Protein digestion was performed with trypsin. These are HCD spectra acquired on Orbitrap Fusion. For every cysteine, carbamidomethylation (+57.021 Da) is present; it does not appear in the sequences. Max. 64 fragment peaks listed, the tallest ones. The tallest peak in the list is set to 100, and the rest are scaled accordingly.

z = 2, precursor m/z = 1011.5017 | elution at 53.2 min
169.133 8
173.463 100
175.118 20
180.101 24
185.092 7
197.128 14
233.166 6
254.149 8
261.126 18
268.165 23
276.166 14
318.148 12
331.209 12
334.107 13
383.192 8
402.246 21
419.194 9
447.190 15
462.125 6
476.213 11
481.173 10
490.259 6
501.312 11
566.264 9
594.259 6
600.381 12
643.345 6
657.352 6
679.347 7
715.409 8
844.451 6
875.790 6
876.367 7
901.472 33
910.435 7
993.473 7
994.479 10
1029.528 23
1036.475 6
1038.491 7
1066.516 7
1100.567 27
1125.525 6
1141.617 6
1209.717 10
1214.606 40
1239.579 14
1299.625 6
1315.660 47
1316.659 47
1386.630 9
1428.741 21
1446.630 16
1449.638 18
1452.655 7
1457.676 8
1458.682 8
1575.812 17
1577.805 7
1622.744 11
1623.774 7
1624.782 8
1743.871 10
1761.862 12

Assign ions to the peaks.
175.118 is y(1) | 331.209 is y(3) | 402.246 is y(4) | 501.312 is y(5) | 600.381 is y(6) | 715.409 is y(7) | 844.451 is y(8) | 901.472 is y(9) | 1029.528 is y(10) | 1100.567 is y(11) | 1214.606 is y(12) | 1315.660 is y(13) | 1428.741 is y(14) | 1575.812 is y(15) | 1761.862 is y(17) | 261.126 is b(2) | 318.148 is b(3) | 447.190 is b(4) | 594.259 is b(5) | 993.473 is b(9) | 1743.871 is y(17)-H2O | 197.128 is b(2)-CH4SO | 254.149 is b(3)-CH4SO | 383.192 is b(4)-CH4SO | 643.345 is b(6)-CH4SO | 419.194 is a(4) | 566.264 is a(5) | 334.107 is int(M(ox)GE) | 481.173 is int(M(ox)GEF) | 1316.659 is y(13) isotope

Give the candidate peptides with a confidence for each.
LM(ox)GEFLTNAQGEDVVAGVR - high

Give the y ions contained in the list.
y1, y3, y4, y5, y6, y7, y8, y9, y10, y11, y12, y13, y14, y15 and y17.

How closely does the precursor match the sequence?
The calculated m/z equals 1011.5017; accordingly, the error equals 0.0 ppm.

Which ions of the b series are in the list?
b2, b3, b4, b5 and b9.

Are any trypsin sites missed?
Missed sites: 0.